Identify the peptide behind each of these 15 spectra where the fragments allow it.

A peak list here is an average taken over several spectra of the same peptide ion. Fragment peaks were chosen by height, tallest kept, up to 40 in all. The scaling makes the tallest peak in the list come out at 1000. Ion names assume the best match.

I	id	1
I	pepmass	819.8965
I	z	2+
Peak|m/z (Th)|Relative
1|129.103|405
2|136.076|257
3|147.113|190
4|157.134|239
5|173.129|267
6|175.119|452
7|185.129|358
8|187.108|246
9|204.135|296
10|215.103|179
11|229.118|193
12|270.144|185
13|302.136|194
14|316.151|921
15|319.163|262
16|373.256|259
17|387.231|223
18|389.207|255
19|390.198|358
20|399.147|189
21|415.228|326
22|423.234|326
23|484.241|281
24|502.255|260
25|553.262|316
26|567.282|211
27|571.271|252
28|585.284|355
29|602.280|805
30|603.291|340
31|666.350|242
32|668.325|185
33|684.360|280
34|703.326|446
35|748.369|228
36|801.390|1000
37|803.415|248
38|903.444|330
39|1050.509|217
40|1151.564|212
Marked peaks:
147.113 → y(1)
204.135 → y(2)
319.163 → y(3)
390.198 → y(4)
602.280 → y(6)
703.326 → y(7)
903.444 → y(9)
1050.509 → y(10)
1151.564 → y(11)
185.129 → b(2)
129.103 → y(1)-H2O
187.108 → y(2)-NH3
302.136 → y(3)-NH3
567.282 → y(11)-H2O++
571.271 → b(6)-H2O
157.134 → a(2)
399.147 → internal PDAN(+0.98)
603.291 → y(6) isotope
Top candidate: LASN(+0.98)TTFTVTPDAN(+0.98)GK [99%]
Elemental formula: C70H111N17O28
Cleavages seen: 10 of 15
Organism: Escherichia coli

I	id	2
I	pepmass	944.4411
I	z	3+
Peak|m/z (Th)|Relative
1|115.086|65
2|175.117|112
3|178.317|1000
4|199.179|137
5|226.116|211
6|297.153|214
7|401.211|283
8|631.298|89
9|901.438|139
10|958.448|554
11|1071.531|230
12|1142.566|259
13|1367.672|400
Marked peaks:
175.117 → y(1)
401.211 → y(3)
631.298 → y(5)
958.448 → y(9)
1071.531 → y(10)
1142.566 → y(11)
1367.672 → y(13)
199.179 → a(2)
226.116 → internal PQ
297.153 → internal PQA
Top candidate: LLGSFNHGSM(+15.99)AN(+0.98)AM(+15.99)PQALGAQATEPER [45%] or LLGSFN(+0.98)HGSM(+15.99)ANAM(+15.99)PQALGAQATEPER [45%]
Localization is not certain.
Organism: Escherichia coli

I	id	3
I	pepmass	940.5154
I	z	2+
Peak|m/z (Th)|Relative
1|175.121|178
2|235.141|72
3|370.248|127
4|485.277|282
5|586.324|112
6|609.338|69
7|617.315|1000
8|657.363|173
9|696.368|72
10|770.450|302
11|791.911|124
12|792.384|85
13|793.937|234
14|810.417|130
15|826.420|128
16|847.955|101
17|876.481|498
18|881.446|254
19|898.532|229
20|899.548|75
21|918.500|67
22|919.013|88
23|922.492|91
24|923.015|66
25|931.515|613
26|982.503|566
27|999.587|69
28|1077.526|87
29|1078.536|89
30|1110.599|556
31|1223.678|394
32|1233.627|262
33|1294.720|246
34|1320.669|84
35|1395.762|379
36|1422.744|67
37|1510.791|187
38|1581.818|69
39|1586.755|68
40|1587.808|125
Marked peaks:
175.121 → y(1)
609.338 → y(5)
696.368 → y(6)
810.417 → y(7)
881.446 → y(8)
982.503 → y(9)
1110.599 → y(10)
1223.678 → y(11)
1294.720 → y(12)
1395.762 → y(13)
1510.791 → y(14)
1581.818 → y(15)
847.955 → y(16)++
876.481 → y(17)++
370.248 → b(4)
485.277 → b(5)
586.324 → b(6)
657.363 → b(7)
770.450 → b(8)
898.532 → b(9)
999.587 → b(10)
793.937 → b(16)-H2O++
931.515 → precursor-H2O++
899.548 → b(9) isotope
Top candidate: KGLADTALKTANSGYLTR [99%]
Elemental formula: C81H138N24O27
Cleavages seen: 14 of 17
Organism: Escherichia coli

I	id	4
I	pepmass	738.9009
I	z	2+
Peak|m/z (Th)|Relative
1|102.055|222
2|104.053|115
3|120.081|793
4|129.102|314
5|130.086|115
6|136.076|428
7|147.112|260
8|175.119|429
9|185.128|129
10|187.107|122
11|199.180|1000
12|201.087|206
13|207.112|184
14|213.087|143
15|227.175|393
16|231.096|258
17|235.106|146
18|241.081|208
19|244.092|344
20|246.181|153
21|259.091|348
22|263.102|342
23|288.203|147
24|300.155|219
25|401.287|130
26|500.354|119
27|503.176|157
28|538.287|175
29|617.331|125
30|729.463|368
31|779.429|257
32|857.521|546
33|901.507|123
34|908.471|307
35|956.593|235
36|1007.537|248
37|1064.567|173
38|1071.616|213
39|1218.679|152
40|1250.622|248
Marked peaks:
147.112 → y(1)
246.181 → y(2)
538.287 → y(4)
779.429 → y(7)
908.471 → y(8)
1007.537 → y(9)
1250.622 → y(11)
227.175 → b(2)
129.102 → y(1)-H2O
130.086 → y(1)-NH3
199.180 → a(2)
102.055 → immonium E
136.076 → immonium Y
Top candidate: LIDQVEGALYEVK [99%]
Elemental formula: C67H109N15O22
Cleavages seen: 7 of 12
Organism: Escherichia coli

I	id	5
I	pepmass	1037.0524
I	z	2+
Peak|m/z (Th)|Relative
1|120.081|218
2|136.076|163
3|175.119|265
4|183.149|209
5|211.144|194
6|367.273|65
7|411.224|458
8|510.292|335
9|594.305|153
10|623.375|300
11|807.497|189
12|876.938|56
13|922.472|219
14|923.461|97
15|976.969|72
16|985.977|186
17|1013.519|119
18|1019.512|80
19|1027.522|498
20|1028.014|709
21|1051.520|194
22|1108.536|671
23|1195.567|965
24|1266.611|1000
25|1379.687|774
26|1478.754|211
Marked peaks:
175.119 → y(1)
594.305 → y(5)
922.472 → y(8)
1051.520 → y(9)
1108.536 → y(10)
1195.567 → y(11)
1266.611 → y(12)
1379.687 → y(13)
1478.754 → y(14)
807.497 → b(8)
183.149 → internal PL-CO
211.144 → internal PL
411.224 → internal PLAE
510.292 → internal PLAEV
623.375 → internal PLAEVL
120.081 → immonium F
923.461 → y(8) isotope
Top candidate: LAPLAEVLASGETNLFNSAR [90%]
Elemental formula: C91H149N25O30
Cleavages seen: 9 of 19
Organism: Escherichia coli

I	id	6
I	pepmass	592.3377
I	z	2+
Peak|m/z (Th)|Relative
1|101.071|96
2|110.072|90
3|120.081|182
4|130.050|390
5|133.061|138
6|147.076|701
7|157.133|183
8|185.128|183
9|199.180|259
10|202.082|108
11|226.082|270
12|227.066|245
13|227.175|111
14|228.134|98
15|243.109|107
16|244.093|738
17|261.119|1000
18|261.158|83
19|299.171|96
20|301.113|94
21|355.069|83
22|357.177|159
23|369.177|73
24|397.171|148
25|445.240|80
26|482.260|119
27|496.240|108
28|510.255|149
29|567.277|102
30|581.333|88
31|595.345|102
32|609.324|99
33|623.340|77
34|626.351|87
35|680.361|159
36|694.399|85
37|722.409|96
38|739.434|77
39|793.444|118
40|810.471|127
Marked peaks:
147.076 → y(1)
261.119 → y(2)
445.240 → y(4)
227.175 → b(2)
739.434 → b(7)
810.471 → b(8)
130.050 → y(1)-NH3
243.109 → y(2)-H2O
244.093 → y(2)-NH3
357.177 → y(3)-NH3
510.255 → b(5)-NH3
623.340 → b(6)-NH3
722.409 → b(7)-NH3
793.444 → b(8)-NH3
199.180 → a(2)
157.133 → internal AI-CO
185.128 → internal AI
228.134 → internal IN
299.171 → internal AIN
301.113 → internal GNE
101.071 → immonium Q
Top candidate: LLGNELVAINQ [99%]
Elemental formula: C52H90N14O17
Cleavages seen: 5 of 10
Organism: Escherichia coli

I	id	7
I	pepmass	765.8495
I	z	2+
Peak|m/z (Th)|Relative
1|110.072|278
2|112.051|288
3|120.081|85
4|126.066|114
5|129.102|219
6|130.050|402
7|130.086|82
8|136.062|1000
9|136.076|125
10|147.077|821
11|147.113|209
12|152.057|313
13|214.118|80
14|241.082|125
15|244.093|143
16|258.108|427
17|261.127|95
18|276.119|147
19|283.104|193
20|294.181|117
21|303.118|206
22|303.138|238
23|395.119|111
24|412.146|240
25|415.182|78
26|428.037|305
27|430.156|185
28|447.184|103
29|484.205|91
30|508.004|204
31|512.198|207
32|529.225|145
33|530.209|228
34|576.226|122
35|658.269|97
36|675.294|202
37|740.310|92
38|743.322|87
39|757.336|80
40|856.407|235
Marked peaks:
147.077 → y(1)
276.119 → y(2)
447.184 → y(4)
576.226 → y(5)
675.294 → y(6)
415.182 → b(4)
530.209 → b(5)
757.336 → b(7)
856.407 → b(8)
130.050 → y(1)-NH3
258.108 → y(2)-H2O
430.156 → y(4)-NH3
658.269 → y(6)-NH3
512.198 → b(5)-H2O
740.310 → b(7)-NH3
214.118 → internal NV
244.093 → internal NE
Top candidate: LGEDN(+0.98)INVVEGNEQ [70%] or LGEDNIN(+0.98)VVEGNEQ [25%]
Localization is not certain.

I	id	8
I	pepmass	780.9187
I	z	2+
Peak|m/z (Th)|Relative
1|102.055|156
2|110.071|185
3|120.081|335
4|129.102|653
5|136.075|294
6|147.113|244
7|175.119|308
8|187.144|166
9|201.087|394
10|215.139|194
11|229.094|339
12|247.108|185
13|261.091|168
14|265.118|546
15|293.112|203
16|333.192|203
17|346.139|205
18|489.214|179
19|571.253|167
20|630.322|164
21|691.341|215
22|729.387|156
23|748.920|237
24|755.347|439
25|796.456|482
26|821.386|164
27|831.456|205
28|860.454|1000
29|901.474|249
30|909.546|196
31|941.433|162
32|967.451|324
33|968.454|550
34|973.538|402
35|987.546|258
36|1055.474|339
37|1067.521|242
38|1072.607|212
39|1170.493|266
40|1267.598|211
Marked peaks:
175.119 → y(1)
748.920 → precursor-CH4SO++
102.055 → immonium E
Top candidate: KLEDELGVM(+15.99)LLER [60%]

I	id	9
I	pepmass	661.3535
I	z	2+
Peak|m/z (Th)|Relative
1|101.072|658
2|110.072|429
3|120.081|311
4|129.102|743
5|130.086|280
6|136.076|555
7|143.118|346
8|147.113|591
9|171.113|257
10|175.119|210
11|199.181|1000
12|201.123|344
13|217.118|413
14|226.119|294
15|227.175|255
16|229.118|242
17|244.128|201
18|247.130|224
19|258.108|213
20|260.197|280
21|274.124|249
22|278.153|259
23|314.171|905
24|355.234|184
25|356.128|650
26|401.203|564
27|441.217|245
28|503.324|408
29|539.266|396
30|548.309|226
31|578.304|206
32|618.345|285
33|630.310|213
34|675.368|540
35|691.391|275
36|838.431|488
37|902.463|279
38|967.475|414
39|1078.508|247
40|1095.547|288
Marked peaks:
147.113 → y(1)
260.197 → y(2)
503.324 → y(5)
618.345 → y(6)
675.368 → y(7)
838.431 → y(8)
967.475 → y(9)
227.175 → b(2)
355.234 → b(3)
129.102 → y(1)-H2O
130.086 → y(1)-NH3
1078.508 → y(10)-NH3
539.266 → y(10)-H2O++
630.310 → b(5)-NH3
199.181 → a(2)
226.119 → internal SGV-H2O
244.128 → internal SGV
258.108 → internal QE
101.072 → immonium Q
136.076 → immonium Y
Top candidate: LIQEYGDSGVIK [99%]
Elemental formula: C59H96N14O20
Cleavages seen: 8 of 11

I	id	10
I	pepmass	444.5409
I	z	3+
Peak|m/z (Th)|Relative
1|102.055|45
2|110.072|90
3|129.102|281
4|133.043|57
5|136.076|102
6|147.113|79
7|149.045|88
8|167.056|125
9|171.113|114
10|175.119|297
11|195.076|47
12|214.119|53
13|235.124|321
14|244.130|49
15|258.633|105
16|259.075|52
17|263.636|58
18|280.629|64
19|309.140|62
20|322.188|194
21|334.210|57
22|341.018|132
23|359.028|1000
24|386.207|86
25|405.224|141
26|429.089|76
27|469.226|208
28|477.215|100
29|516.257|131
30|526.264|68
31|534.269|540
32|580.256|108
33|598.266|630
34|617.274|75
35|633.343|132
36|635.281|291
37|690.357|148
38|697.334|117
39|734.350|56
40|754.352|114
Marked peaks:
175.119 → y(1)
322.188 → y(2)
469.226 → y(3)
598.266 → y(4)
697.334 → y(5)
754.352 → y(6)
477.215 → b(4)
635.281 → b(6)
734.350 → b(7)
405.224 → y(3)-CH4SO
534.269 → y(4)-CH4SO
580.256 → y(4)-H2O
633.343 → y(5)-CH4SO
690.357 → y(6)-CH4SO
280.629 → b(5)-H2O++
617.274 → b(6)-H2O
309.140 → b(6)-H2O++
102.055 → immonium E
133.043 → immonium C(cam)
Top candidate: KSTC(+57.02)TGVEM(+15.99)FR [99%]
Elemental formula: C54H90N16O19S2
Cleavages seen: 7 of 10

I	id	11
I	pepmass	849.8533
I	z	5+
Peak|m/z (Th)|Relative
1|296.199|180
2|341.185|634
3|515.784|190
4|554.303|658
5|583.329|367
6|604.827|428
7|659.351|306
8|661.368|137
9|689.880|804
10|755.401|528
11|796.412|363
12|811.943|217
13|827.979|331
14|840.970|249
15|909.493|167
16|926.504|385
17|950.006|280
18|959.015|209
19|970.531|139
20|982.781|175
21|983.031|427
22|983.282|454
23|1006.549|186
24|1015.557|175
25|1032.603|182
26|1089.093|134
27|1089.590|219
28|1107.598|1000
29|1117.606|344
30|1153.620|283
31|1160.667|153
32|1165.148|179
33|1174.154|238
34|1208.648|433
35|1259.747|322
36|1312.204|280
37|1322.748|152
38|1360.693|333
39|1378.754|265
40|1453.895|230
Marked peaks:
659.351 → y(7)
796.412 → y(8)
909.493 → y(9)
1107.598 → y(11)
554.303 → y(11)++
1208.648 → y(12)
604.827 → y(12)++
661.368 → y(13)++
1378.754 → y(14)
689.880 → y(14)++
755.401 → y(15)++
811.943 → y(16)++
950.006 → y(18)++
1006.549 → y(19)++
970.531 → y(27)+++
1117.606 → b(21)++
1174.154 → b(22)++
1312.204 → b(24)++
1089.590 → y(11)-H2O
1165.148 → b(22)-H2O++
296.199 → internal PVV
Top candidate: LGFPVVVHGVSEDPTRVLTETIFELMGITPTLHGGQAQAK [90%]
Elemental formula: C191H306N50O57S
Cleavages seen: 12 of 39
Organism: Escherichia coli

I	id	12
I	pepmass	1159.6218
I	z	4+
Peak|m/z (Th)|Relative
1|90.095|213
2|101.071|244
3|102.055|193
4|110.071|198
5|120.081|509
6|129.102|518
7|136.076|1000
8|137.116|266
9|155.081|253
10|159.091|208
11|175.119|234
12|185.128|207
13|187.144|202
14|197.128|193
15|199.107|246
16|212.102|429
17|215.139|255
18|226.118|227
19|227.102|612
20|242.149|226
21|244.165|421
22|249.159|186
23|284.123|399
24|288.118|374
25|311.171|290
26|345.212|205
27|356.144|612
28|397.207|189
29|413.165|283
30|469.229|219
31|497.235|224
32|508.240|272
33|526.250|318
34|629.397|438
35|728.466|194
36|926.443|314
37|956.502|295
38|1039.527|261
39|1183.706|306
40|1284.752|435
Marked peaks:
244.165 → y(2)
345.212 → y(3)
629.397 → y(6)
728.466 → y(7)
1183.706 → y(12)
1284.752 → y(13)
397.207 → b(4)
526.250 → b(5)
926.443 → b(9)
1039.527 → b(10)
129.102 → y(1)-H2O
508.240 → b(5)-H2O
242.149 → internal IGA
284.123 → internal GPE
288.118 → internal TAD
311.171 → internal PNV
356.144 → internal PEE
413.165 → internal GPEE
469.229 → internal PEEI
497.235 → internal PNVGE
102.055 → immonium E
136.076 → immonium Y
Top candidate: LGPEEITADIPNVGEAALSKLDESGIVYIGAEVTGGDILVGKVTPK [60%]

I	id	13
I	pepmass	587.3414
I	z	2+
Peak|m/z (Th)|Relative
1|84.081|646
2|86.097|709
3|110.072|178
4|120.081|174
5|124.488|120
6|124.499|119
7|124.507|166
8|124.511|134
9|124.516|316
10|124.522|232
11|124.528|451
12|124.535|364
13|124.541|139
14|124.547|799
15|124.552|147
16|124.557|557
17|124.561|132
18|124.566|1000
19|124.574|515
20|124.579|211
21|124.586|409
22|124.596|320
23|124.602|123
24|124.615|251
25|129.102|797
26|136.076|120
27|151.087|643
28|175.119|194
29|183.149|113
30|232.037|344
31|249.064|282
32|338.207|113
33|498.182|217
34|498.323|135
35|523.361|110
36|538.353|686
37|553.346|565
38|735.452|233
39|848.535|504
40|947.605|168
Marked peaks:
175.119 → y(1)
553.346 → y(5)
735.452 → y(7)-H3PO4
848.535 → y(8)-H3PO4
947.605 → y(9)-H3PO4
523.361 → b(5)-H3PO4
538.353 → precursor-H3PO4++
84.081 → immonium K-NH3
86.097 → immonium L/I
Top candidate: KVIS(+79.97)LPAPLR [99%]
Elemental formula: C51H93N14O15P
Cleavages seen: 2 of 9
Organism: Escherichia coli

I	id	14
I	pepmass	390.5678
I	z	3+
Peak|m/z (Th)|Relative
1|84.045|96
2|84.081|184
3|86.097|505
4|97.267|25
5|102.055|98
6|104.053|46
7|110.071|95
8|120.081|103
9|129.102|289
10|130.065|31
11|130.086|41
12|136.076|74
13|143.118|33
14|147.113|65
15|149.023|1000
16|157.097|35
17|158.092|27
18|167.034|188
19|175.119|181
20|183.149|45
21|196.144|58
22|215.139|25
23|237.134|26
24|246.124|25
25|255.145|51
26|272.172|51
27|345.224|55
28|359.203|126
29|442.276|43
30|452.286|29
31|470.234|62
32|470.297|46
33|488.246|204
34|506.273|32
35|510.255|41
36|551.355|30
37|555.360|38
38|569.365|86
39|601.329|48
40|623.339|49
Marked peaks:
175.119 → y(1)
272.172 → y(2)
359.203 → y(3)
488.246 → y(4)
601.329 → y(5)
470.297 → b(4)
569.365 → b(5)
158.092 → y(1)-NH3
255.145 → y(2)-NH3
470.234 → y(4)-H2O
452.286 → b(4)-H2O
551.355 → b(5)-H2O
84.045 → immonium E-H2O
84.081 → immonium K-NH3
86.097 → immonium L/I
102.055 → immonium E
Top candidate: KLVEVLESPR [99%]
Elemental formula: C52H92N14O16
Cleavages seen: 6 of 9
Organism: Escherichia coli

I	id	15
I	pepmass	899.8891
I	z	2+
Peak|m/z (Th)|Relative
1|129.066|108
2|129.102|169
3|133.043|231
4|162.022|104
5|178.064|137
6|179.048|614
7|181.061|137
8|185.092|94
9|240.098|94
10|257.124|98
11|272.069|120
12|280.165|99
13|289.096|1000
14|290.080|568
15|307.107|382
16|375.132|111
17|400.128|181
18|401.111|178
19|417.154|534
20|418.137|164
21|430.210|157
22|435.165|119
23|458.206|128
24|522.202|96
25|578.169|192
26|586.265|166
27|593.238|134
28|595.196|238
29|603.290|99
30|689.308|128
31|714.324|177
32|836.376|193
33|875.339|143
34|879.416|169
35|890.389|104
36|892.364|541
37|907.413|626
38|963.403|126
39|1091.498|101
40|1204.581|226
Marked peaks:
179.048 → y(1)
307.107 → y(2)
435.165 → y(3)
595.196 → y(4)
892.364 → y(7)
963.403 → y(8)
430.210 → b(3)
689.308 → b(5)
836.376 → b(6)
907.413 → b(7)
1091.498 → b(9)
1204.581 → b(10)
289.096 → y(2)-H2O
290.080 → y(2)-NH3
417.154 → y(3)-H2O
418.137 → y(3)-NH3
578.169 → y(4)-NH3
875.339 → y(7)-NH3
890.389 → b(7)-NH3
879.416 → a(7)
185.092 → internal PS
257.124 → internal QQ
375.132 → internal DMQ
458.206 → internal PSIC(+57.02)
522.202 → internal DMQF
586.265 → internal PSIC(+57.02)Q
714.324 → internal PSIC(+57.02)QQ
133.043 → immonium C(cam)
Top candidate: KWDMQFAPSIC(+57.02)QQC(+57.02) [99%]
Elemental formula: C77H115N21O23S3
Cleavages seen: 9 of 13
Organism: Escherichia coli

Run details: The origin of the sample is Escherichia coli. Ions fragmented via HCD.